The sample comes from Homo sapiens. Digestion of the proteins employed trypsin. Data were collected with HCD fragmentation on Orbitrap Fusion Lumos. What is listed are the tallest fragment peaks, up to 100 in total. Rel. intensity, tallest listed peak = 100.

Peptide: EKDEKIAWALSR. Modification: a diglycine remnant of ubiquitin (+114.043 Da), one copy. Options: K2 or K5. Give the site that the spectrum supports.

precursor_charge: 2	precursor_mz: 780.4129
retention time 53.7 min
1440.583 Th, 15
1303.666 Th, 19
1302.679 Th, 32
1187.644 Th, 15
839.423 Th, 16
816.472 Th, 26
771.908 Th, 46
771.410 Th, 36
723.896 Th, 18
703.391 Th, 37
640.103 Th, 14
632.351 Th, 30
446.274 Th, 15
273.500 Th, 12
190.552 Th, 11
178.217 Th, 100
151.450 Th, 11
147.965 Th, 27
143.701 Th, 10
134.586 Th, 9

It is K5, and not K2, that fits y9 at 1187.644 and y10 at 1302.679. K5 is the modified position, so the peptide reads EKDEK[+114.0429]IAWALSR.

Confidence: firm, 99%
Assignments:
446.274 → y4
632.351 → y5
703.391 → y6
771.410 → prec-H2O++
771.908 → prec-NH3++
816.472 → y7
839.423 → b6-H2O
1187.644 → y9
1302.679 → y10